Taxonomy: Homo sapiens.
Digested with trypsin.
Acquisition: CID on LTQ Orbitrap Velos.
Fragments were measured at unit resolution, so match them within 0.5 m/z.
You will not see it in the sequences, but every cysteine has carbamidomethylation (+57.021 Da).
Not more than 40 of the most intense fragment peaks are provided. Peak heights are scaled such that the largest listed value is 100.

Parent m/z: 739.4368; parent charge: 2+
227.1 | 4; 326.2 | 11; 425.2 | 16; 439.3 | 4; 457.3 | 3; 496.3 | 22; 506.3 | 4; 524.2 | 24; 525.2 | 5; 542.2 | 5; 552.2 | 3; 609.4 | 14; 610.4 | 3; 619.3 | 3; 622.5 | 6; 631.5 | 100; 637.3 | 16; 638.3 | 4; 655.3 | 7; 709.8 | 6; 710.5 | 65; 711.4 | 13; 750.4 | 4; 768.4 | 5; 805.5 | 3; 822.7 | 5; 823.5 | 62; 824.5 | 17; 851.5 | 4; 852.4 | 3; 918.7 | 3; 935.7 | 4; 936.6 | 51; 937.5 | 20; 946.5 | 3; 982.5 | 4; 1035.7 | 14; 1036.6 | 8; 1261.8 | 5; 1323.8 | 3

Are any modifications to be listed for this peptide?
Yep: a heavy SILAC label on K13.

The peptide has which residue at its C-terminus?
K, that is, lysine.

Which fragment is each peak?
b4-H2O at 425.2, y4 at 496.3, b5-H2O at 524.2, b5 at 542.2, y5 at 609.4, y5 13C at 610.4, y11-H2O²⁺ at 622.5, y11²⁺ at 631.5, b6-H2O at 637.3, b6 at 655.3, y6 at 710.5, y6 13C at 711.4, b7-H2O at 750.4, b7 at 768.4, y7-H2O at 805.5, y7 at 823.5, y7 13C at 824.5, b8-H2O at 851.5, y8-H2O at 918.7, y8 at 936.6, y8 13C at 937.5, b9 at 982.5, y9 at 1035.7, y9 13C at 1036.6, y11 at 1261.8, b12 at 1323.8

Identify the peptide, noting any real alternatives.
ESPEVLLTLDILK[Label:13C(6)15N(2)]
ID confidence: firm

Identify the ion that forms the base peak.
The peak at m/z 631.5 belongs to y11²⁺, i.e. the last 11 residues (PEVLLTLDILK), charge 2+.

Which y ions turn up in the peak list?
y4, y5, y6, y7, y8, y9 and y11.